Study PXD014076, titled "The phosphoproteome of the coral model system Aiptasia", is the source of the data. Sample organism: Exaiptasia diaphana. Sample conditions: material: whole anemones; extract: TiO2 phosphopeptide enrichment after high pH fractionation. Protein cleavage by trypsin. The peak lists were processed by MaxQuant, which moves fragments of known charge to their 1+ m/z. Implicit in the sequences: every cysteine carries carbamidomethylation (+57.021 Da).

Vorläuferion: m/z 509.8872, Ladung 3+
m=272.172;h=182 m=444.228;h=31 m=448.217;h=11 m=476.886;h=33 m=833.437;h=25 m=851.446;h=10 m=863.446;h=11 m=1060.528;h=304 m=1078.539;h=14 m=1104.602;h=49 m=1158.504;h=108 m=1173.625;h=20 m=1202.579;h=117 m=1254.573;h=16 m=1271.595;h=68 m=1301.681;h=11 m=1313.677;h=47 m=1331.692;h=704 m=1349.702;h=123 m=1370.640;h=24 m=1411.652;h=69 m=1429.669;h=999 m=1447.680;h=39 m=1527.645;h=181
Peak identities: 272.172 y2+ +PR | 1202.579 y9+ | 851.446 y7-H3PO4+ | 1104.602 y9-H3PO4+ | 1271.595 y10-H3PO4+ | 863.446 b8-H3PO4+ | 1158.504 b10-H3PO4+ | 1527.645 precursor+
ID: SAS(ph)PRPERQS(ph)PR
ID confidence: moderate
Runners-up: S(ph)ASPRPERQS(ph)PR, very weak
The site of the modification is ambiguous.